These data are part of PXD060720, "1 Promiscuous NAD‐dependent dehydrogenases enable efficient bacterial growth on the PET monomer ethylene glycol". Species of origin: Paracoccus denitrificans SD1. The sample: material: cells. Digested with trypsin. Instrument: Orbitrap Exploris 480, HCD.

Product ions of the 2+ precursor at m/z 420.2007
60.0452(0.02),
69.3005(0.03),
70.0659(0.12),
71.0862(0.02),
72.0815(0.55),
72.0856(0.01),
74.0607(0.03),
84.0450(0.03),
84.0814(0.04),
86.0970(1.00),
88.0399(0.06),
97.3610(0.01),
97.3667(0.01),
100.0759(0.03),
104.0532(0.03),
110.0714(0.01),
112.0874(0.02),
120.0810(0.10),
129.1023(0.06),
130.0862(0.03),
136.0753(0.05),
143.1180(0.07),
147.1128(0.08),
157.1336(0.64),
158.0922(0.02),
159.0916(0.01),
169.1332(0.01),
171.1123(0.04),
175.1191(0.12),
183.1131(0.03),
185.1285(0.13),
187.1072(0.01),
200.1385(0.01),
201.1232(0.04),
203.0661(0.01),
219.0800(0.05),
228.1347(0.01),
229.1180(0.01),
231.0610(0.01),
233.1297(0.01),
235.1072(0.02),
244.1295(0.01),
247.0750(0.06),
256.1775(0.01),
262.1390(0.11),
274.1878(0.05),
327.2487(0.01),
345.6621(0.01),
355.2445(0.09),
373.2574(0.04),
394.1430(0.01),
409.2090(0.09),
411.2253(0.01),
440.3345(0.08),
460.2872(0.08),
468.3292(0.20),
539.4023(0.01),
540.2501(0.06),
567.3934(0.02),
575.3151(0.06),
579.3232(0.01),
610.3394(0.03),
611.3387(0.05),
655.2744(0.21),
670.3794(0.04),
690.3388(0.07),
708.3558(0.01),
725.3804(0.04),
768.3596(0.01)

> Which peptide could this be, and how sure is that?
1. AIDMFDK | very high

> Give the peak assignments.
mz,ion
147.1128,y1
262.1390,y2
409.2090,y3
540.2501,y4
655.2744,y5
768.3596,y6
185.1285,b2
129.1023,y1-H2O
130.0862,y1-NH3
244.1295,y2-H2O
157.1336,a2
201.1232,internal ID-CO
219.0800,internal DM-CO
229.1180,internal ID
247.0750,internal DM
394.1430,internal DMF
84.0814,imm. K-NH3
86.0970,imm. L/I
88.0399,imm. D
104.0532,imm. M
120.0810,imm. F

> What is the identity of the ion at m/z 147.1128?
m/z 147.1128 corresponds to y1, i.e. the last residue (K), charge 1+.

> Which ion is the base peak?
Peak m/z 86.0970 -> imm. L/I: the immonium ion of leucine or isoleucine.